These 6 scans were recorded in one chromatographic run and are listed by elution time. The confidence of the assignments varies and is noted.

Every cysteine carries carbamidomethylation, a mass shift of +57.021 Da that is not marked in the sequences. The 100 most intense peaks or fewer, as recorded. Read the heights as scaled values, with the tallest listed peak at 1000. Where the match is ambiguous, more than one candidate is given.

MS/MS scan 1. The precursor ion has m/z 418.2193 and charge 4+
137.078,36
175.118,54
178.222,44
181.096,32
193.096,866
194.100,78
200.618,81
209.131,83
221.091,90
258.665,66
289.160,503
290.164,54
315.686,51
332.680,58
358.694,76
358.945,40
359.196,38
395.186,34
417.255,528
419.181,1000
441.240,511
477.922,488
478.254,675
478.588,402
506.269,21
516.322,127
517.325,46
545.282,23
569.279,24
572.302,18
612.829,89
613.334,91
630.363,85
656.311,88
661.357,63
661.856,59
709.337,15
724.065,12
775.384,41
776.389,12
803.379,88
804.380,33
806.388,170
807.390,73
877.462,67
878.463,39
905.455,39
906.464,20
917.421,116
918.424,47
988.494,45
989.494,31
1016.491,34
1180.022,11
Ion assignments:
m/z 175.118: y_1 +R
m/z 289.160: y_3 +GG
m/z 209.131: y_4++ +K
m/z 516.322: y_5 +V
m/z 258.665: y_5++
m/z 630.363: y_6 +N
m/z 315.686: y_6++
m/z 506.269: y_9++ +FSF
m/z 612.829: y_11++ +GR
m/z 661.357: y_12++ +P
m/z 441.240: y_12+++
m/z 221.091: b_2 +GY
m/z 806.388: b_7
m/z 200.618: y_4-NH3++
m/z 613.334: y_6-NH3
m/z 395.186: b_7-NH3++
m/z 193.096: a_2
m/z 545.282: int. PGRFS
m/z 194.100: a_2 M+1
m/z 290.164: y_3 M+1
m/z 517.325: y_5 M+1
m/z 661.856: y_12++ M+1
m/z 807.390: b_7 M+1
Possible identities: {"GYQPGRFSFNVKGGR": "very strong"}

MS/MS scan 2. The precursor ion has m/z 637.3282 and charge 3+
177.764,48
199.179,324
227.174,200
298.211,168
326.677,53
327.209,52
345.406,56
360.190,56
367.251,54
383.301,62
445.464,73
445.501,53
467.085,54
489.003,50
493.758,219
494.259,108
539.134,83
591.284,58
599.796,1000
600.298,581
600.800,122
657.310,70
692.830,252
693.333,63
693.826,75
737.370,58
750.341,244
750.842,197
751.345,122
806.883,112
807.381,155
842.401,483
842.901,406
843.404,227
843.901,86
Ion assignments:
m/z 493.758: y_10++
m/z 599.796: y_12++ +PD
m/z 657.310: y_13++ +D
m/z 692.830: y_14++ +A
m/z 750.341: y_15++ +D
m/z 806.883: y_16++ +I
m/z 842.401: y_17++ +A
m/z 227.174: b_2 +IL
m/z 298.211: b_3 +A
m/z 591.284: y_12-NH3++
m/z 199.179: a_2
m/z 494.259: y_10++ M+1
m/z 600.298: y_12++ M+1
m/z 600.800: y_12++ M+2
m/z 693.333: y_14++ M+1
m/z 750.842: y_15++ M+1
m/z 751.345: y_15++ M+2
m/z 807.381: y_16++ M+1
m/z 842.901: y_17++ M+1
m/z 843.404: y_17++ M+2
m/z 843.901: y_17++ M+3
Possible identities: {"ILAIDADPDGGNLADRAGR": "strong"}

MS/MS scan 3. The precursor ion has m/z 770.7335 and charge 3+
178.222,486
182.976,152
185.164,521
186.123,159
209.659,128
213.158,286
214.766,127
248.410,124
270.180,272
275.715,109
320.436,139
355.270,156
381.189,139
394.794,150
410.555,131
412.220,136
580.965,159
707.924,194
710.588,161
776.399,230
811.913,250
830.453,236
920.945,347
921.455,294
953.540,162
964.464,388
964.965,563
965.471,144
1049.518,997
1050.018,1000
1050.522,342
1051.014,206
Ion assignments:
m/z 776.399: y_15++
m/z 811.913: y_16++ +A
m/z 920.945: y_18++ +SM
m/z 964.464: y_19++ +S
m/z 1049.518: y_21++ +GL
m/z 213.158: b_2 +VI
m/z 270.180: b_3 +G
m/z 185.164: a_2
m/z 921.455: y_18++ M+1
m/z 964.965: y_19++ M+1
m/z 965.471: y_19++ M+2
m/z 1050.018: y_21++ M+1
m/z 1050.522: y_21++ M+2
Possible identities: {"VIGLSSMAGIAGNRGQTNYATTK": "strong"}

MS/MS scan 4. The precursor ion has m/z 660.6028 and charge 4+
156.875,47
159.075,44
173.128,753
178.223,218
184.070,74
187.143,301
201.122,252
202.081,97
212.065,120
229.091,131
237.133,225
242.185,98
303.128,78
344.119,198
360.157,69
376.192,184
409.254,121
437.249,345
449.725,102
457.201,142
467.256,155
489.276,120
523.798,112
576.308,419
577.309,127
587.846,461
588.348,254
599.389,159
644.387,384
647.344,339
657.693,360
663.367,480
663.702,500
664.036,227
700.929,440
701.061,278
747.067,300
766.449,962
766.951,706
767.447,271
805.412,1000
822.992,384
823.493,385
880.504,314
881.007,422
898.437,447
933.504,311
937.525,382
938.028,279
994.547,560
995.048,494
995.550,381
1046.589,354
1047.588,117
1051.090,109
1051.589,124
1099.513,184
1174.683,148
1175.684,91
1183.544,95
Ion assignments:
m/z 376.192: y_3 +NSR
m/z 933.504: y_8
m/z 467.256: y_8++
m/z 1046.589: y_9 +L
m/z 523.798: y_9++
m/z 1047.588: y_9 M+1
Possible identities: {"ELSVHQVPFTPETAGLTLLVMNSR": "weak"}
Another precursor seems to contribute: SIVHPSYNSNTLNNDIMLIKLKSAASLNSR (5+), giving b_2 201.122, b_4 437.249, y_4 489.276, y_8 805.412, y_11 1174.683

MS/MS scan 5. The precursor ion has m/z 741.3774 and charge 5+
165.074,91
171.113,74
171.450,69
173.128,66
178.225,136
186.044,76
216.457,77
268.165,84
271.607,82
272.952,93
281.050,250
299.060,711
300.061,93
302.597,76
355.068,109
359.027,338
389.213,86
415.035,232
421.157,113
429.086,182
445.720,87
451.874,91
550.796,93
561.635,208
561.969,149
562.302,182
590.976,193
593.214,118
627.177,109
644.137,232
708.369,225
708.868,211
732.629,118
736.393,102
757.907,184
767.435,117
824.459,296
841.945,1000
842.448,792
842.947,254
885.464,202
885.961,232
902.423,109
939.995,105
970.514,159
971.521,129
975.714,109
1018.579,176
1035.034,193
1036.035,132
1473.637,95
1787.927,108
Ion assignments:
m/z 550.796: y_9++
m/z 708.369: y_12++ +SID
m/z 757.907: y_13++ +V
m/z 841.945: y_15++ +PA
m/z 561.635: y_15+++
m/z 885.464: y_16++ +S
m/z 970.514: y_18++ +GL
m/z 1035.034: y_19++ +E
m/z 389.213: b_3 +QFL
m/z 902.423: b_16-NH3++
m/z 268.165: int. PAV
m/z 561.969: y_15+++ M+1
m/z 562.302: y_15+++ M+2
m/z 708.868: y_12++ M+1
m/z 842.448: y_15++ M+1
m/z 842.947: y_15++ M+2
m/z 885.961: y_16++ M+1
Possible identities: {"QFLGQMDKPDVDFIEGLSPAVSIDQKSTNRNPR": "strong"}

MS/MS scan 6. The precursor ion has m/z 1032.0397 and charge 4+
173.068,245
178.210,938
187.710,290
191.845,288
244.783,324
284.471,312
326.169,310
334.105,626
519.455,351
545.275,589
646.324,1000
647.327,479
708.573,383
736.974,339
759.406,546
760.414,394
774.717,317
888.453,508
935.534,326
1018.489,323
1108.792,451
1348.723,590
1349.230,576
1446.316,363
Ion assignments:
m/z 545.275: y_5
m/z 646.324: y_6 +T
m/z 759.406: y_7 +I
m/z 888.453: y_8 +E
m/z 1446.316: y_27++
m/z 334.105: b_3 +SMD
m/z 647.327: y_6 M+1
m/z 760.414: y_7 M+1
Possible identities: {"SMDLETVTLEDALKLLSLPRVVGVDPTTNEEITAQNGR": "weak"}

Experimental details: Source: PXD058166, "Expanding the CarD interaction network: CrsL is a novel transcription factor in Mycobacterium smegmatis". The sample comes from Mycolicibacterium smegmatis. FLAG pull-downs were used to find interaction partners of the essential transcription factor CarD and of ApeB in Mycobacterium smegmatis. Eluates from CarD-FLAG, ApeB-FLAG and untagged wild-type strains were analysed at exponential and stationary growth phase, one run each. Experimental condition: material: cells; genotype: wild type (untagged); time: exponential phase (6 h); medium: Middlebrook 7H9 with 0.2% glycerol and 0.05% Tween 80; extract: anti-FLAG immunoprecipitation eluate. Enzymatic digestion was performed using trypsin. Spectra from Orbitrap Fusion Lumos, fragmentation method HCD.